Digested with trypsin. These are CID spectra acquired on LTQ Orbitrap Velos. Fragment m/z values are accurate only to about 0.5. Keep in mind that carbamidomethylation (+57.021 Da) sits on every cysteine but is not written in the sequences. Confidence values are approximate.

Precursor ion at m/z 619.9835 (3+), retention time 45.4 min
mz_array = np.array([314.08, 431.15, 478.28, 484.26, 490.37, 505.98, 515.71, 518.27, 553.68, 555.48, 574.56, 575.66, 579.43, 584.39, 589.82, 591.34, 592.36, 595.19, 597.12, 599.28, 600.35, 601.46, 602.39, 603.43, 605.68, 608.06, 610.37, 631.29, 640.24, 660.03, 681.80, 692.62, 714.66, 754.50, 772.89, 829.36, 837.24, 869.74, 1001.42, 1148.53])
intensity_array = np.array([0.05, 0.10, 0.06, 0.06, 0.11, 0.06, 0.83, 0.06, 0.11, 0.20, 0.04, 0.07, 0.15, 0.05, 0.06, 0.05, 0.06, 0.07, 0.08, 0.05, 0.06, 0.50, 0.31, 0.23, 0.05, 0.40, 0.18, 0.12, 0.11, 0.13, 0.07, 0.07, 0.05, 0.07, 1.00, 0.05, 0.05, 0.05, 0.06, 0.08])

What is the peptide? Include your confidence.
EAIPELTHAGFLTDTSR
Est. probability: 0.99
Alternatives: none close

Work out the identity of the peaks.
b(3): 314.08
y(4): 478.28
y(9)^2+: 484.26
y(14)^3+: 515.71
y(15)^3+: 553.68
y(5): 579.43
b(12)-H2O^2+: 631.29
b(12)^2+: 640.24
y(12)^2+: 660.03
y(6): 692.62
b(7): 754.50
y(14)^2+: 772.89
b(11)-H2O: 1148.53

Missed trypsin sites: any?
There are none.